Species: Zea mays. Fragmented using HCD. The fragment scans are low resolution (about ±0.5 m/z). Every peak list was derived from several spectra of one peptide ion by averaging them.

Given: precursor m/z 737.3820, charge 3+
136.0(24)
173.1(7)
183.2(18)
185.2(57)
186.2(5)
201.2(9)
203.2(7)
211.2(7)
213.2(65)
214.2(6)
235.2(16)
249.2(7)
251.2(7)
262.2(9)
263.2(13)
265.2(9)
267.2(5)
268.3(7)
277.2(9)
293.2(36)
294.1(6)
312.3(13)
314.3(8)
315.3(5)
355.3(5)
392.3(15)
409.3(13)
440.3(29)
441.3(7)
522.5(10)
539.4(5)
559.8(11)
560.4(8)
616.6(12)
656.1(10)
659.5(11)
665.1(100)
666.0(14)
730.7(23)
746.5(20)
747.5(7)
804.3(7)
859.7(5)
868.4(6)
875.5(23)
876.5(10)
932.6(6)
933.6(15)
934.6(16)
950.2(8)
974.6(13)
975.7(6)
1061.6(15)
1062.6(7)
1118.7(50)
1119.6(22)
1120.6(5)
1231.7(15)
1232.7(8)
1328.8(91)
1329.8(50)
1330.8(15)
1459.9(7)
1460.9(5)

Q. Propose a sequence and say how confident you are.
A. VLVYEFMPLGSVESHLFSR, probability 0.99

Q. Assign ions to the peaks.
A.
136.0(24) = immonium Y
173.1(7) = unknown
183.2(18) = unknown
185.2(57) = a2
186.2(5) = unknown
201.2(9) = unknown
203.2(7) = unknown
211.2(7) = unknown
213.2(65) = b2
214.2(6) = unknown
235.2(16) = unknown
249.2(7) = unknown
251.2(7) = unknown
262.2(9) = y2
263.2(13) = unknown
265.2(9) = unknown
267.2(5) = unknown
268.3(7) = unknown
277.2(9) = unknown
293.2(36) = unknown
294.1(6) = unknown
312.3(13) = b3
314.3(8) = unknown
315.3(5) = unknown
355.3(5) = unknown
392.3(15) = y3-NH3
409.3(13) = y3
440.3(29) = unknown
441.3(7) = unknown
522.5(10) = y4
539.4(5) = unknown
559.8(11) = y10++
560.4(8) = unknown
616.6(12) = y11++
656.1(10) = y12-H2O++
659.5(11) = y5
665.1(100) = y12++
666.0(14) = unknown
730.7(23) = y13++
746.5(20) = y6
747.5(7) = y6 isotope
804.3(7) = y14++
859.7(5) = y15-H2O++
868.4(6) = y15++
875.5(23) = y7
876.5(10) = y7 isotope
932.6(6) = unknown
933.6(15) = unknown
934.6(16) = unknown
950.2(8) = y16++
974.6(13) = y8
975.7(6) = y8 isotope
1061.6(15) = y9
1062.6(7) = y9 isotope
1118.7(50) = y10
1119.6(22) = y10 isotope
1120.6(5) = unknown
1231.7(15) = y11
1232.7(8) = y11 isotope
1328.8(91) = y12
1329.8(50) = y12 isotope
1330.8(15) = unknown
1459.9(7) = y13
1460.9(5) = y13 isotope

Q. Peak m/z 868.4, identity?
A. m/z 868.4: y15++, the last 15 residues (EFMPLGSVESHLFSR), charge 2+.

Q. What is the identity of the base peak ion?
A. m/z 665.1: y12++, the last 12 residues (PLGSVESHLFSR), charge 2+.

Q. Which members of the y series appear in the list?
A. y2, y3, y4, y5, y6, y7, y8, y9, y10, y11, y12, y13, y14, y15 and y16.

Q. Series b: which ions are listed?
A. b2 and b3.